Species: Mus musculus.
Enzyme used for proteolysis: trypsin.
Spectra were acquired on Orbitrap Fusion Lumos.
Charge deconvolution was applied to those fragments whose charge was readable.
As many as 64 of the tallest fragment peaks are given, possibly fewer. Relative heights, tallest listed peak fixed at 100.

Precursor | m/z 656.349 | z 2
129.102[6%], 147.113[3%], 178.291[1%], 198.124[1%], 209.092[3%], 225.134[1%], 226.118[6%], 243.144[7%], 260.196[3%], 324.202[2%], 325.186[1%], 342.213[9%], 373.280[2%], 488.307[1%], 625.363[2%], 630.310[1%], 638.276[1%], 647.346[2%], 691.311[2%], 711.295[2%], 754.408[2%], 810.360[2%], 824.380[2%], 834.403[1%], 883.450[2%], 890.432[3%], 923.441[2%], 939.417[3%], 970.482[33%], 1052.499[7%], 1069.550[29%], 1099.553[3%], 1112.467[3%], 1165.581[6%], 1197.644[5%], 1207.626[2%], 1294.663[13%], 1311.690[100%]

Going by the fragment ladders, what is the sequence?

A neutral mass of 1310.683 Da follows from the precursor at m/z 656.349 with charge 2+.

With water plus a proton (19.018) as the starting point, the y ladder from the C-terminus reads:
y1 147.113: +128.095 = K
y2 260.196: +113.083 = L/I
y3 373.280: +113.084 = L/I
y4 488.307: +115.027 = D
y5 625.363: +137.056 = H
y6 754.408: +129.045 = E
y7 883.450: +129.042 = E
y8 970.482: +87.032 = S
y9 1069.550: +99.068 = V
y10 1197.644: +128.094 = K
Interval from the last y ion to the full peptide (MH+): 114.05 = N

Beginning at a proton (1.007), read the b ions from the N-terminus:
b2 243.144: +242.137 = a gap that could be E + L/I, or K + N
b3 342.213: +99.069 = V
b? 824.380: +482.167 = a gap, left open
b? 939.417: +115.037 = D
b? 1052.499: +113.082 = L/I
b? 1165.581: +113.082 = L/I
Last b ion to whole peptide (MH+, less water): 128.10 = K

Assigned peptide NKVSEEHDILK, theoretical mass 1310.683 Da. These steps cannot tell L from I.

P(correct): 99%
Peaks accounted for: y1-H2O (129.102); y1 (147.113); b2-H2O (225.134); b2-NH3 (226.118); b2 (243.144); y2 (260.196); b3-H2O (324.202); b3-NH3 (325.186); b3 (342.213); y3 (373.280); y4 (488.307); y5 (625.363); prec-H2O 2+ (647.346); y6 (754.408); b7 (824.380); y7 (883.450); b8 (939.417); y8 (970.482); b9 (1052.499); y9 (1069.550); b10 (1165.581); y10 (1197.644); prec (1311.690)